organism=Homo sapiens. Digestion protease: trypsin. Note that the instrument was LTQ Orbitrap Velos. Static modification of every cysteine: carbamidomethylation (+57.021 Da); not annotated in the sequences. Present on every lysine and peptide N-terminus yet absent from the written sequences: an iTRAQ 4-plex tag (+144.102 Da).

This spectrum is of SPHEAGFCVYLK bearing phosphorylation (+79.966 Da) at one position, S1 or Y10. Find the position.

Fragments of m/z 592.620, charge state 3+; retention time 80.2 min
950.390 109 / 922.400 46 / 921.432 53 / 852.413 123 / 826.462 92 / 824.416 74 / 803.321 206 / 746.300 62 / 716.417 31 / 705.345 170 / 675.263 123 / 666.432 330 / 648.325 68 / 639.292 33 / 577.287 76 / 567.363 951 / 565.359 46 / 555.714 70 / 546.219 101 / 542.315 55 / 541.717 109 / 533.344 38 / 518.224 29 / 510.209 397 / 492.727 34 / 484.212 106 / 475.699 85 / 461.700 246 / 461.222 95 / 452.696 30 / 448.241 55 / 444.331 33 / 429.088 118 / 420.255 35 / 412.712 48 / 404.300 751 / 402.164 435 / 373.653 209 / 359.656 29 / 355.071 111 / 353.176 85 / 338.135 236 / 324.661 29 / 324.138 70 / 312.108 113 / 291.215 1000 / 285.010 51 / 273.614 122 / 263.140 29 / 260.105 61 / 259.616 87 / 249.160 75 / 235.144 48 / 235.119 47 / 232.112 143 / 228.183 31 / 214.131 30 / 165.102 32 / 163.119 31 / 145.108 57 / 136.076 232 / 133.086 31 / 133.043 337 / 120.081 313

Assigned site S1: S(ph)PHEAGFCVYLK. A fit to b6(2+) at 402.164, y3 at 567.363 and y4 at 666.432 is obtained with S1 and not with Y10.

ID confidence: 0.99
Fragment matches: 120.081 (Imm-F) | 133.043 (Imm-C(cam)) | 136.076 (Imm-Y) | 145.108 (intact tag) | 232.112 (int. CV-CO) | 235.119 (int. PH) | 235.144 (int. VY-CO) | 260.105 (int. CV) | 263.140 (int. VY) | 273.614 (b3(2+)) | 291.215 (y1) | 312.108 (b1) | 338.135 (b4(2+)) | 353.176 (b6-H3PO4(2+)) | 373.653 (b5(2+)) | 402.164 (b6(2+)) | 404.300 (y2) | 448.241 (b3-H3PO4) | 475.699 (b7(2+)) | 518.224 (a3) | 546.219 (b3) | 555.714 (b8(2+)) | 567.363 (y3) | 577.287 (b4-H3PO4) | 639.292 (int. PHEAGF) | 648.325 (b5-H3PO4) | 666.432 (y4) | 675.263 (b4) | 705.345 (b6-H3PO4) | 746.300 (b5) | 803.321 (b6) | 826.462 (y5) | 852.413 (b7-H3PO4) | 922.400 (a7) | 950.390 (b7)